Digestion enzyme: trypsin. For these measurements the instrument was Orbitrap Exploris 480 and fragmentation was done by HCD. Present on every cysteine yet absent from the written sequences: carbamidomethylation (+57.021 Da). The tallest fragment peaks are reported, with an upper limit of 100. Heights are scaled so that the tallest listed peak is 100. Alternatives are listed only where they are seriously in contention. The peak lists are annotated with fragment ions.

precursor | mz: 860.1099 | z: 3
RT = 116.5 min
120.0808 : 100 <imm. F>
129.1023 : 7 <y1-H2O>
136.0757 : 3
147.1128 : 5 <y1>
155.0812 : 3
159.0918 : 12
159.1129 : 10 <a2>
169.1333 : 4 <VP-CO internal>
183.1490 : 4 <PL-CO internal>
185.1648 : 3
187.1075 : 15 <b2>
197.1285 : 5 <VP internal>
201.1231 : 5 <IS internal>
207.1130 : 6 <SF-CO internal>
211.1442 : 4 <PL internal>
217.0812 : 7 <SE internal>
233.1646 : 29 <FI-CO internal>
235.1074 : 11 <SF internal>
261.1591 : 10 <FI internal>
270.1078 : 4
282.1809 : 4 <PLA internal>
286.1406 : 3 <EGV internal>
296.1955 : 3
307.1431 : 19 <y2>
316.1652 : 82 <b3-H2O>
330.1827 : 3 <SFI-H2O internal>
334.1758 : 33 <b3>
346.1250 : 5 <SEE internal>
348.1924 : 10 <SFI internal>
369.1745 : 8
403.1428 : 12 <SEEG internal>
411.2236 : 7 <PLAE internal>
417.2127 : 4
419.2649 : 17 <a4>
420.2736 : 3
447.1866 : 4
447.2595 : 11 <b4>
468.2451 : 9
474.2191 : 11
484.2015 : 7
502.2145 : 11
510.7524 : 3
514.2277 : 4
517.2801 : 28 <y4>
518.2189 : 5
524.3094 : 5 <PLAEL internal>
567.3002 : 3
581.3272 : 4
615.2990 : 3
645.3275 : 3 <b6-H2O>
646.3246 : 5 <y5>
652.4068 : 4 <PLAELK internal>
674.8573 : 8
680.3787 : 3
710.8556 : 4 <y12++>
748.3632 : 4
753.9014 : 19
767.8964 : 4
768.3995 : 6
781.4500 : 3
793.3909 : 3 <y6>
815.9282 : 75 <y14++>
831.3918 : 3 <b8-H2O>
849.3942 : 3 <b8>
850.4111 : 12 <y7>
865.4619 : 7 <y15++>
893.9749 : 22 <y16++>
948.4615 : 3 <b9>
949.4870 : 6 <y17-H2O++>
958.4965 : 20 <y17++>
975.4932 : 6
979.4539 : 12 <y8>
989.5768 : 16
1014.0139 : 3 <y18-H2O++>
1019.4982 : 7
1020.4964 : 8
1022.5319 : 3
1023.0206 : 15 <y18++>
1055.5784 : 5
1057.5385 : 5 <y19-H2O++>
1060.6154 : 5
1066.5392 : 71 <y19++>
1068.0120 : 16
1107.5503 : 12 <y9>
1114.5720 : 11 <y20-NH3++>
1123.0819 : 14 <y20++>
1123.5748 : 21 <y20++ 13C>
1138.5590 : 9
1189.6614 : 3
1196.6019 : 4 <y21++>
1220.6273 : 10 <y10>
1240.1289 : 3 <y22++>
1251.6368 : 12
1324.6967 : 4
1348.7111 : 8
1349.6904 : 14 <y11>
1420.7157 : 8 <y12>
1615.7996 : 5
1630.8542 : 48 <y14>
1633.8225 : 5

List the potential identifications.
VSFISEEGVPLAELKEGFEPICK
Assignment confidence: 0.99